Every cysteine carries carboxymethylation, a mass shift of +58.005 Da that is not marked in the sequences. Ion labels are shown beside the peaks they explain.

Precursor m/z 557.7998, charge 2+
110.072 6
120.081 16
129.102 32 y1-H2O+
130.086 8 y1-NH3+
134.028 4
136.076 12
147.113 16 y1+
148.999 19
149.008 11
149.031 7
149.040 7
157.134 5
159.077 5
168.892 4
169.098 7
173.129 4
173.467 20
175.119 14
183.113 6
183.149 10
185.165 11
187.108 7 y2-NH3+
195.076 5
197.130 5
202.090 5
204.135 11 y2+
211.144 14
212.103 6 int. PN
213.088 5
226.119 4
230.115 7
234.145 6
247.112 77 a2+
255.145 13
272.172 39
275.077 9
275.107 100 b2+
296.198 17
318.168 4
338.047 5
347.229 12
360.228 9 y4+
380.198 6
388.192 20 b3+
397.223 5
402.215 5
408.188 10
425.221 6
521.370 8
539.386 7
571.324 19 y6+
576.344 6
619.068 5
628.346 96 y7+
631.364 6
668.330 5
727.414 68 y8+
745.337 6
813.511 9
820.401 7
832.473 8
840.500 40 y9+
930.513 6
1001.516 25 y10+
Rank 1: ICIVGPNGVGK
Assignment confidence: 99%
Formula: C48H83N13O15S
Error: -0.2 ppm
Bonds covered: 8 of 10
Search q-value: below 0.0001
Protein: ATP-binding cassette sub-family F member 1 (ABCF1, Q8NE71)
Precursor neutral mass: 1113.585 Da
Stretches of unproven order: P6-N7, G8-V9

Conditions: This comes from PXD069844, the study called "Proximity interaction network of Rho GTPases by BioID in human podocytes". Species of origin: Homo sapiens. BioID proximity labelling in immortalized human podocytes with BirA-tagged RhoA, Rac1 and Cdc42 baits. Baits cover wild-type, nucleotide-free and constitutively active forms to map interactors of each nucleotide state. Sample details: material: immortalized podocytes, streptavidin pulldown; treatment: BioID bait Cdc42; genotype: wild type. The protease used was trypsin. Spectra were acquired on Orbitrap Fusion.